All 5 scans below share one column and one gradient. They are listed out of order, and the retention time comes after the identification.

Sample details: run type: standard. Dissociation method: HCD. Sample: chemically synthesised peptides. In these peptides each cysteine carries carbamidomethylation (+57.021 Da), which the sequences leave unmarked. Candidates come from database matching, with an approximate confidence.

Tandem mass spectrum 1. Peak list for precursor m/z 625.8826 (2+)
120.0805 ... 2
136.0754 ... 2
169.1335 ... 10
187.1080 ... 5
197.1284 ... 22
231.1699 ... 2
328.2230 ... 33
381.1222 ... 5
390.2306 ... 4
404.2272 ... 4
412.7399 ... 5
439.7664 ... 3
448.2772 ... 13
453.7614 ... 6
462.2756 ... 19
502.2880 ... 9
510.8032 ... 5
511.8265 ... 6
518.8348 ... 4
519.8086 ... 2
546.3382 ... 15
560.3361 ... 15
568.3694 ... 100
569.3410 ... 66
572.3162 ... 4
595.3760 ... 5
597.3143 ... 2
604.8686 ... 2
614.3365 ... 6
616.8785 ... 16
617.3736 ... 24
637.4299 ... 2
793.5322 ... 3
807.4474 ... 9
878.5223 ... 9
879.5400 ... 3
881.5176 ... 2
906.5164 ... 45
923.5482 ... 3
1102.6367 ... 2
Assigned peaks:
y2 +VL: 231.1699
y3 +P: 328.2230
y6 +PLV: 637.4299
y7 +R: 793.5322
y9++ +SR: 518.8348
y10++ +V: 568.3694
b5: 614.3365
b7++ +PL: 412.7399
b8 +V: 923.5482
b8++: 462.2756
b9++ +P: 510.8032
b10++ +V: 560.3361
b5-NH3: 597.3143
b7-NH3: 807.4474
b7-NH3++: 404.2272
b8-NH3: 906.5164
b8-NH3++: 453.7614
b9-NH3++: 502.2880
b10-NH3: 1102.6367
a2: 187.1080
p-H2O++: 616.8785
p-NH3++: 617.3736
internal VP-CO: 169.1335
internal VP: 197.1284
Assignment: DVSRRPLVPVL
Reliability: confident, 99%
RT (min): 41.8

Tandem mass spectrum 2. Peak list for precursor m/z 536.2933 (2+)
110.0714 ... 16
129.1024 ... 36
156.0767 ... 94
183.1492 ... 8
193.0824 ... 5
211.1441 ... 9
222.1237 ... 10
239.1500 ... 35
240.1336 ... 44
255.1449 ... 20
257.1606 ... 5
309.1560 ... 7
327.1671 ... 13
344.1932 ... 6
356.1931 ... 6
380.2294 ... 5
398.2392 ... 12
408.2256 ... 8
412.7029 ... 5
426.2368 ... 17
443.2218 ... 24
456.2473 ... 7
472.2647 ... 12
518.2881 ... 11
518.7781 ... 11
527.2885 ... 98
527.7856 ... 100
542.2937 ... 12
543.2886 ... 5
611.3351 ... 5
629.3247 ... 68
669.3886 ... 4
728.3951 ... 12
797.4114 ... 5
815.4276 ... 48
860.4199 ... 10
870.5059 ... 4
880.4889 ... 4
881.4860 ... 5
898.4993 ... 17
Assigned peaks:
y1 +H: 156.0767
y2 +V: 255.1449
y3 +T: 356.1931
y4 +S: 443.2218
y5 +V: 542.2937
y6 +S: 629.3247
y7 +V: 728.3951
y8 +S: 815.4276
y9++ +K: 472.2647
b2 +QK: 257.1606
b3 +S: 344.1932
y8-H2O: 797.4114
b2-H2O: 239.1500
b2-NH3: 240.1336
b3-NH3: 327.1671
b4-NH3: 426.2368
b9-H2O: 898.4993
p-H2O++: 527.2885
p-NH3++: 527.7856
H immonium: 110.0714
Assignment: QKSVSVSTVH
Reliability: confident, 99%
RT (min): 16.5

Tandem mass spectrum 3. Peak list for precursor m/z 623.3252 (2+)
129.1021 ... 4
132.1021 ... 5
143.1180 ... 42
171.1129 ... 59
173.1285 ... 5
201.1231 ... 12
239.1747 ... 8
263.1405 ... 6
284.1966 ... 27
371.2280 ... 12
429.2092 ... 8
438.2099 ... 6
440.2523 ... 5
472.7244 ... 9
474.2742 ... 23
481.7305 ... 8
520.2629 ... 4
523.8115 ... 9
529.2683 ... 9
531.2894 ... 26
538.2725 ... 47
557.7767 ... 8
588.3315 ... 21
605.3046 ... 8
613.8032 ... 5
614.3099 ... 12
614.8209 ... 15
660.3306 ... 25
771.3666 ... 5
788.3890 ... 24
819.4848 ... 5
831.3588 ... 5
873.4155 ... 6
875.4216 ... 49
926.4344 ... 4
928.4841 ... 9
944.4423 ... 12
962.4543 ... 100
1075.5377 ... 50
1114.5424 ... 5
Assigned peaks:
y1 +L: 132.1021
y5: 531.2894
y6 +E: 660.3306
y7 +Q: 788.3890
y8 +S: 875.4216
y8++: 438.2099
y9 +S: 962.4543
y9++: 481.7305
y10 +L: 1075.5377
y10++: 538.2725
b2 +AV: 171.1129
b3 +L: 284.1966
b4 +S: 371.2280
b9: 928.4841
b11 +DA: 1114.5424
b11++: 557.7767
y7-NH3: 771.3666
y8-H2O++: 429.2092
y9-H2O: 944.4423
y9-H2O++: 472.7244
y10-H2O++: 529.2683
b5-H2O: 440.2523
a2: 143.1180
internal LS-CO: 173.1285
internal LS: 201.1231
Assignment: AVLSSQEGRDAL
Reliability: confident, 99%
RT (min): 29.2

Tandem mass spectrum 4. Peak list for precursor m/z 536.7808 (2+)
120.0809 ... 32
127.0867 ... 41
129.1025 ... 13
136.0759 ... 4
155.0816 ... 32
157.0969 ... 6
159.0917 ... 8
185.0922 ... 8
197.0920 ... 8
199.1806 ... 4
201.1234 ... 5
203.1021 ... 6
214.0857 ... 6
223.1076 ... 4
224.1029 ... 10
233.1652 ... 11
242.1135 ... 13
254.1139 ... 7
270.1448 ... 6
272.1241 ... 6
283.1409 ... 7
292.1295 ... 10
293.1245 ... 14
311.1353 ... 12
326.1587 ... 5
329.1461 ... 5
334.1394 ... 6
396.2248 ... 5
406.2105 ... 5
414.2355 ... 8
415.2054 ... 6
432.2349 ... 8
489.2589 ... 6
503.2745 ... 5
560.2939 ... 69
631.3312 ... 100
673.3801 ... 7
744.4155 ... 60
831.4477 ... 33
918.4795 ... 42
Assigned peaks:
y3 +WRA: 432.2349
y4 +A: 503.2745
y5 +G: 560.2939
y6 +A: 631.3312
y7 +L: 744.4155
y8 +S: 831.4477
y9 +S: 918.4795
b2 +GP: 155.0816
b3 +S: 242.1135
b4 +S: 329.1461
y3-NH3: 415.2054
b3-H2O: 224.1029
b4-H2O: 311.1353
a2: 127.0867
internal PS-CO: 157.0969
internal PS: 185.0922
internal SL: 201.1234
internal PSS-H2O: 254.1139
internal PSS: 272.1241
W immonium: 159.0917
Assignment: GPSSLAGAWRA
Reliability: confident, 99%
RT (min): 33.8

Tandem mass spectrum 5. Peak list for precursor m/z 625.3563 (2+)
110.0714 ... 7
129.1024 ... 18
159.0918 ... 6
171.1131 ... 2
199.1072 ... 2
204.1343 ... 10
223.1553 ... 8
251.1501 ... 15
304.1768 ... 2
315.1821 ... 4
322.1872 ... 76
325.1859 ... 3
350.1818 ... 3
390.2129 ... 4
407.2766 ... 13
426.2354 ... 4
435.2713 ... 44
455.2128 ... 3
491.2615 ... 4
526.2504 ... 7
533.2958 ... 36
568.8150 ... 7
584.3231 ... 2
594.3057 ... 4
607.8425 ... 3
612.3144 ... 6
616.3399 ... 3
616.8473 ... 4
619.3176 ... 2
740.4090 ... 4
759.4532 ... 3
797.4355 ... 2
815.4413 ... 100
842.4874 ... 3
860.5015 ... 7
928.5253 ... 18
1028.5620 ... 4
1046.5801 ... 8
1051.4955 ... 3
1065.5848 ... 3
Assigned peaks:
y2 +KG: 204.1343
y3 +W: 390.2129
y4 +T: 491.2615
y5 +Q: 619.3176
y7 +PV: 815.4413
y8 +I: 928.5253
y9 +H: 1065.5848
y9++: 533.2958
y10++ +A: 568.8150
b3 +LAH: 322.1872
b4 +I: 435.2713
b7 +PVQ: 759.4532
b8 +T: 860.5015
b9 +W: 1046.5801
y7-H2O: 797.4355
b3-H2O: 304.1768
b8-H2O: 842.4874
b9-H2O: 1028.5620
a4: 407.2766
p-NH3++: 616.8473
internal HI-CO: 223.1553
internal HI: 251.1501
internal WK: 315.1821
internal PVQ: 325.1859
internal PVQT: 426.2354
internal PVQTW: 612.3144
internal PVQTWK: 740.4090
H immonium: 110.0714
W immonium: 159.0918
Assignment: LAHIPVQTWKG
Reliability: confident, 99%
RT (min): 32.3